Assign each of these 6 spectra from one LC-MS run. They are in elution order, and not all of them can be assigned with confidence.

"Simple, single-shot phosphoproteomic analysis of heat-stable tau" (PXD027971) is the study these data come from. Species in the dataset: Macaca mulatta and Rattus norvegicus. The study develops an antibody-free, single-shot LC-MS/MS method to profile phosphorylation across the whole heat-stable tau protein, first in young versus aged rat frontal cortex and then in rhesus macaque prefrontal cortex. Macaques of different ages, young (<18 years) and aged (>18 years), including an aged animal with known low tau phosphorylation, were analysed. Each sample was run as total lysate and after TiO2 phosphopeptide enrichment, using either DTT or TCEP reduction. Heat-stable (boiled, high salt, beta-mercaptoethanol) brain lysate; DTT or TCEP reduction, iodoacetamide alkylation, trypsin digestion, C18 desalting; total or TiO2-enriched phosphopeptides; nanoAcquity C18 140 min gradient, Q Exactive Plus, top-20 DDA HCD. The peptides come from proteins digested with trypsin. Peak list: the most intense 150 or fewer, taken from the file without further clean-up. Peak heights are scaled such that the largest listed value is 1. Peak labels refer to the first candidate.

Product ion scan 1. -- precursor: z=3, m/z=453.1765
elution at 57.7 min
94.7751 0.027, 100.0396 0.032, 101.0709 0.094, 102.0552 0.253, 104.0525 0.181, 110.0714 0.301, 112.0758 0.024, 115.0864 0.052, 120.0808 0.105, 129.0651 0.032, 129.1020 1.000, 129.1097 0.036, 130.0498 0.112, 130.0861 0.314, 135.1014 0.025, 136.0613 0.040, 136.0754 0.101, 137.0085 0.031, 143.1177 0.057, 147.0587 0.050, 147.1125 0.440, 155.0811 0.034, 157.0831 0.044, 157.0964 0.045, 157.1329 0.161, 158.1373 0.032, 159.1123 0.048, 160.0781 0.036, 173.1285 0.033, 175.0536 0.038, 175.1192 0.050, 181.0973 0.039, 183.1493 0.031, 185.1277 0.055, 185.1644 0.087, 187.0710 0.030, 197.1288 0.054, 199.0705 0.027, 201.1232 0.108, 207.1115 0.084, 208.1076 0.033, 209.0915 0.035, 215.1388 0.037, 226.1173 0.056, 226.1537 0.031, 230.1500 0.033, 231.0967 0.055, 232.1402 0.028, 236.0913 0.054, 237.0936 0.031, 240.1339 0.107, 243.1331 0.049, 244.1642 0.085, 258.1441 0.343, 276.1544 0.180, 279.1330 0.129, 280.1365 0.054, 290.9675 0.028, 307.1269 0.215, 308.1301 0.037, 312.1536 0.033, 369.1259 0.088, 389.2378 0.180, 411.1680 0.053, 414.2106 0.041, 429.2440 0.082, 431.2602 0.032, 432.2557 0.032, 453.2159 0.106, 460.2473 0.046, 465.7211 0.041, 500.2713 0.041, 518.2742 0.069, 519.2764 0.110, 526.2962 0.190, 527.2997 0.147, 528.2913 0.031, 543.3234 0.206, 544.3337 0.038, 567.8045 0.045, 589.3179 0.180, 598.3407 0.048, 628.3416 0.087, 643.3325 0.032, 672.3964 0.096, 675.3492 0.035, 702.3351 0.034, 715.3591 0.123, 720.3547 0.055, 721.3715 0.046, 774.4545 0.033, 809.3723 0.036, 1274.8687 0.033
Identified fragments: none
Best hit: no peptide assigned
Measured neutral mass: 1356.508 Da

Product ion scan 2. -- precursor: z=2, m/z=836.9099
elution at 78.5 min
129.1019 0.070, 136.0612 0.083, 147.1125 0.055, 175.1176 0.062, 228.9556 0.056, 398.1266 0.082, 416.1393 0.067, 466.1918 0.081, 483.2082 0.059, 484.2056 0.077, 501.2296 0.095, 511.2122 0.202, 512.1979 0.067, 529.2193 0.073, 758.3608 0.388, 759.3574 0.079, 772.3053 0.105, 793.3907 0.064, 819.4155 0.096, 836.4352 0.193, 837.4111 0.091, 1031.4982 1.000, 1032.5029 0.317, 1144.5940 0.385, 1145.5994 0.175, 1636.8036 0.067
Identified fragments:
147.1125 → y1
819.4155 → y7
1031.4982 → y9
1144.5940 → y10
416.1393 → b4
529.2193 → b5
129.1019 → y1-H2O
398.1266 → b4-H2O
511.2122 → b5-H2O
512.1979 → b5-NH3
501.2296 → a5
1032.5029 → y9 13C
1145.5994 → y10 13C
Best hit: EGDNILPDQTSQDLK, probability 90%
Theoretical neutral mass: 1671.7952 Da
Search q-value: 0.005
Measured neutral mass: 1671.805 Da

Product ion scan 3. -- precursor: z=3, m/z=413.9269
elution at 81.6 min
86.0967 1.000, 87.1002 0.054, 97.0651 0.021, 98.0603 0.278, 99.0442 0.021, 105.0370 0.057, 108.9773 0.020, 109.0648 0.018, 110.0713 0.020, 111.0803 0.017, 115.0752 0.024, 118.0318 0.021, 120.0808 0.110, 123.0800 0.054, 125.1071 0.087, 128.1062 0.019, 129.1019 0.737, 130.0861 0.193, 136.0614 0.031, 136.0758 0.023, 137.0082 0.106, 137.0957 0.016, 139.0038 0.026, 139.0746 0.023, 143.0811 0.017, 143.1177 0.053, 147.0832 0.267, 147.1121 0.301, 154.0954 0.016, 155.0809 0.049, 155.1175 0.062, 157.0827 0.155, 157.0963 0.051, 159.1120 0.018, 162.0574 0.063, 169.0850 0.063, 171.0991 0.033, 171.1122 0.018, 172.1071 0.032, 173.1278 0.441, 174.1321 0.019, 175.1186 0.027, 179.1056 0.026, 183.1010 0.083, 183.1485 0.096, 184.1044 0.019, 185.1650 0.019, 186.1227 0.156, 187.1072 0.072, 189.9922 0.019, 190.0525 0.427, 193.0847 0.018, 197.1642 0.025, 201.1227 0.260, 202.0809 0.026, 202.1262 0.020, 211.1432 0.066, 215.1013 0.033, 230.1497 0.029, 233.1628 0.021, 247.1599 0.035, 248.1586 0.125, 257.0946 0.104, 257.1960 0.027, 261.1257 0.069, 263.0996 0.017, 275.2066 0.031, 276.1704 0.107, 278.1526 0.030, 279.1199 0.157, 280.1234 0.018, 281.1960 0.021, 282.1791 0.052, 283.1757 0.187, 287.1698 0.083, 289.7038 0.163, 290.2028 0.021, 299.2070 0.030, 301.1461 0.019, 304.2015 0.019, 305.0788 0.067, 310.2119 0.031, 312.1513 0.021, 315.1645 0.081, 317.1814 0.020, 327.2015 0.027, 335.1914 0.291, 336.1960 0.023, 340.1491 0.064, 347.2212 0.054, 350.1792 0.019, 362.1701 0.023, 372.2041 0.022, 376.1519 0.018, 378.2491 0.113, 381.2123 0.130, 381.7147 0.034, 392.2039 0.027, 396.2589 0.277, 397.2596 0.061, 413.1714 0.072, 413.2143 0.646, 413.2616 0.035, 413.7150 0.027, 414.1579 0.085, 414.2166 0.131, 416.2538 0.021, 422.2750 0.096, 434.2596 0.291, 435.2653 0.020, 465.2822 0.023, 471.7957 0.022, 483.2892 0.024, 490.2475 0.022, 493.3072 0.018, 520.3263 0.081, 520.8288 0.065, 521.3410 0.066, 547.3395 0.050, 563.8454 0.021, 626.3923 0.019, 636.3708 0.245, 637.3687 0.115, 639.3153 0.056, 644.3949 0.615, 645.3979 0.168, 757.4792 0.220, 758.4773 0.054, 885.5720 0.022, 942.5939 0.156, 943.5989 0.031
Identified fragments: none
Best hit: none found
Measured neutral mass: 1238.759 Da

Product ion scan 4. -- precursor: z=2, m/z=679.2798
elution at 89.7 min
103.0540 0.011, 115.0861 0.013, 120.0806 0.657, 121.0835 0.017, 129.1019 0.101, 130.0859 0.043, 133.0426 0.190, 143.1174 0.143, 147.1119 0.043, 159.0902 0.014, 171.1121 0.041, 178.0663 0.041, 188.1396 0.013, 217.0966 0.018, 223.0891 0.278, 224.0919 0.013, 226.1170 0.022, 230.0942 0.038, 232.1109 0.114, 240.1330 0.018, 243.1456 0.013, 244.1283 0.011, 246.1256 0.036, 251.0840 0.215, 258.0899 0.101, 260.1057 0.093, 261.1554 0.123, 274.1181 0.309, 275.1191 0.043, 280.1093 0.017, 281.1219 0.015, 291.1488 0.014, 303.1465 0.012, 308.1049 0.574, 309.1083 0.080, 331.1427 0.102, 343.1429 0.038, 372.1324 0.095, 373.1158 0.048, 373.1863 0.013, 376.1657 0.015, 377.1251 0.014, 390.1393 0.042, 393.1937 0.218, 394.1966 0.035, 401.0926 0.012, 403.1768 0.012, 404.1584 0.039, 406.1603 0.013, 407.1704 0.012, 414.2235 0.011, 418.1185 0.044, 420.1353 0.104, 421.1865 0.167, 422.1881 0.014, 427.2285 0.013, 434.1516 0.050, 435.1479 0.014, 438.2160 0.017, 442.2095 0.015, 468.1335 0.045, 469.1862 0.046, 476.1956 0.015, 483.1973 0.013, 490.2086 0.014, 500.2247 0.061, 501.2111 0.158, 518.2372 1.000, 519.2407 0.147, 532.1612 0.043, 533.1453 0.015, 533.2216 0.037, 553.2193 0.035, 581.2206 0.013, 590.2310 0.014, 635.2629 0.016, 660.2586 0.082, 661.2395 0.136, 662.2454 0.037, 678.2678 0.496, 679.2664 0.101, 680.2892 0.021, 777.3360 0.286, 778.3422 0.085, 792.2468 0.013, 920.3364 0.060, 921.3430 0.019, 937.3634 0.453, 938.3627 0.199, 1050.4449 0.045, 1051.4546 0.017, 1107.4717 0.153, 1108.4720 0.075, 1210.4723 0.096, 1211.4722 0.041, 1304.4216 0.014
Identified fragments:
147.1119 → y1
261.1554 → y2
421.1865 → y3
777.3360 → y6
581.2206 → b4
937.3634 → b7
469.1862 → b7^2
129.1019 → y1-H2O
130.0859 → y1-NH3
243.1456 → y2-H2O
244.1283 → y2-NH3
403.1768 → y3-H2O
404.1584 → y3-NH3
920.3364 → b7-NH3
500.2247 → b8-H3PO4^2
133.0426 → immonium C(cam)
159.0902 → immonium W
422.1881 → y3 13C
778.3422 → y6 13C
921.3430 → b7-NH3 13C
938.3627 → b7 13C
Best hit: GT(+79.97)WRC(+57.02)PVC(+57.02)NK, probability 60%
Measured neutral mass: 1356.545 Da

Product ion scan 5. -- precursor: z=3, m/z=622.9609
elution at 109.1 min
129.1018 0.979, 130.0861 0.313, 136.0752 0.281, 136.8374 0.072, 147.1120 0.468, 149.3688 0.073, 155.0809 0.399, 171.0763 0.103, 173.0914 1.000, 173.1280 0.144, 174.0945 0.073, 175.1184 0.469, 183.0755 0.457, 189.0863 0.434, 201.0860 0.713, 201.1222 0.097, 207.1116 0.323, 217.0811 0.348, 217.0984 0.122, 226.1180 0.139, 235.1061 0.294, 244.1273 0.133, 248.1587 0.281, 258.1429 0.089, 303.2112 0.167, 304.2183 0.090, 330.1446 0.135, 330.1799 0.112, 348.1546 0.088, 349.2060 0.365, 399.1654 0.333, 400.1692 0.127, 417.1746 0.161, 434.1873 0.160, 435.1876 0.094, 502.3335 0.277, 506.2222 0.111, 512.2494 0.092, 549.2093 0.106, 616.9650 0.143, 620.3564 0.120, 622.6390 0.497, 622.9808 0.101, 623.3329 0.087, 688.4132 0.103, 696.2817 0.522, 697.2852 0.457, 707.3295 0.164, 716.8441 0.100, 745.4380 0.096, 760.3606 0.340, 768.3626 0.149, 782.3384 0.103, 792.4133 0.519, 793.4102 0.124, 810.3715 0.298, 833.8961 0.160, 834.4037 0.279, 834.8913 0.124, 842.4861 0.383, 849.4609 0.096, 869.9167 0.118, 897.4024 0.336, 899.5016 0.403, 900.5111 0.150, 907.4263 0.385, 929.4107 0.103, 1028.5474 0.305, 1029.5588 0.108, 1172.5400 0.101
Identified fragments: none
Best hit: unidentified
Measured neutral mass: 1865.861 Da

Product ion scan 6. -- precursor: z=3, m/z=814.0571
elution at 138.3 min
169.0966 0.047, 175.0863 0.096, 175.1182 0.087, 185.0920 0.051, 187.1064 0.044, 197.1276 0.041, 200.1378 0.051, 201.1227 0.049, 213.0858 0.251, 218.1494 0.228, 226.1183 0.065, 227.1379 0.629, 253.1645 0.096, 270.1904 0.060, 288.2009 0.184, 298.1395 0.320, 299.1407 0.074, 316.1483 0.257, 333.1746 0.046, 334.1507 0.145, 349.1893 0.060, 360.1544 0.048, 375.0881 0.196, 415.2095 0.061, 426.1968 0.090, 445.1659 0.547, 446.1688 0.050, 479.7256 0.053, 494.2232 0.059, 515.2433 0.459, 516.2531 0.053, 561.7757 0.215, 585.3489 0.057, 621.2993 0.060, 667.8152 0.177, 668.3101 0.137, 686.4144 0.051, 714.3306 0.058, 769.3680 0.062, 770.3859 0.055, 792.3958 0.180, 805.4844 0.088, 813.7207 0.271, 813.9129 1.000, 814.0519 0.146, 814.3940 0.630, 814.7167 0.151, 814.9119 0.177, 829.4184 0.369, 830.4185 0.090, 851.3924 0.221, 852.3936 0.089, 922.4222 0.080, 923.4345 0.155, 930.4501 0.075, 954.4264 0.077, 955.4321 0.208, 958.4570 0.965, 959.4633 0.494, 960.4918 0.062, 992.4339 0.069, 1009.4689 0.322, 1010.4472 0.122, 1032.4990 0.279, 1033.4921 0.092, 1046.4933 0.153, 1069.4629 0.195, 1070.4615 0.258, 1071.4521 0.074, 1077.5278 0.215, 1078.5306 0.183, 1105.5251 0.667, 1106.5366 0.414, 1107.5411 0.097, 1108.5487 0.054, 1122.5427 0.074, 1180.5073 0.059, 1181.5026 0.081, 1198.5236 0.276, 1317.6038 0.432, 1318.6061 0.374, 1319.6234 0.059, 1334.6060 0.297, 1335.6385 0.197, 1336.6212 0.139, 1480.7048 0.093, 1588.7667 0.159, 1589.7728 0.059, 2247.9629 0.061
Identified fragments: none
Best hit: unidentified
Measured neutral mass: 2439.149 Da
Seems to contain ions of: LRFPAEDEFPDLSAHNNHMAK (3+, m/z 813.72): y2 218.1494, b2 270.1904, y3 349.1893, b5 585.3489, y6 714.3306, b7 829.4184, y7 851.3924, b8 958.4570, y9 1009.4689, b9 1105.5251, y10 1122.5427, b11 1317.6038, b14 1588.7667